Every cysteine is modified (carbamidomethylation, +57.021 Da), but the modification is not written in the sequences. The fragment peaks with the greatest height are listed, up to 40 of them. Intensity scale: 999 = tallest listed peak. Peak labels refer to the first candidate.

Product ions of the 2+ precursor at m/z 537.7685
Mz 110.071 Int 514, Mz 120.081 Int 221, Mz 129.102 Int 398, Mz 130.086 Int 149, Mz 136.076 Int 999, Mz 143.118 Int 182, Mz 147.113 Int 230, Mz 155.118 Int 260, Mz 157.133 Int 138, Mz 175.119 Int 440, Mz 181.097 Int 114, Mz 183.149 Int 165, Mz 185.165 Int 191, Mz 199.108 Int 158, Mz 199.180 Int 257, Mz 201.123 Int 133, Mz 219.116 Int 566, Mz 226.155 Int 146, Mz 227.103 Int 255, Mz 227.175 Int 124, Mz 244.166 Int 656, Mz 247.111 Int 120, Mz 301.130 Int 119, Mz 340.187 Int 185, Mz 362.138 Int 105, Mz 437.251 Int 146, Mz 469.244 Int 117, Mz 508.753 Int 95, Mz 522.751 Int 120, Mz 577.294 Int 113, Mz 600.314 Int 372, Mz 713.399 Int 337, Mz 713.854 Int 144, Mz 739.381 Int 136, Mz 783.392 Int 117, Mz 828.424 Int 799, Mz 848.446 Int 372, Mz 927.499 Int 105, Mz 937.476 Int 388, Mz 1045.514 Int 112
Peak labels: y1 at 175.119, y3 at 437.251, y4 at 600.314, y5 at 713.399, y6 at 828.424, y7 at 927.499, b2 at 247.111, b3 at 362.138, a2 at 219.116, imm. Y at 136.076
Putative IDs:
* M[Oxidation]VDIYYVR [almost certain, 99%]
Mods: oxidation on M1
Molecular formula: C49H75N11O14S
Monoisotopic mass: 1073.5216 Da
Intensity explained: 39%
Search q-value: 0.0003

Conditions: Proteins were cut into peptides with trypsin. Instrument: Orbitrap Exploris 480, HCD.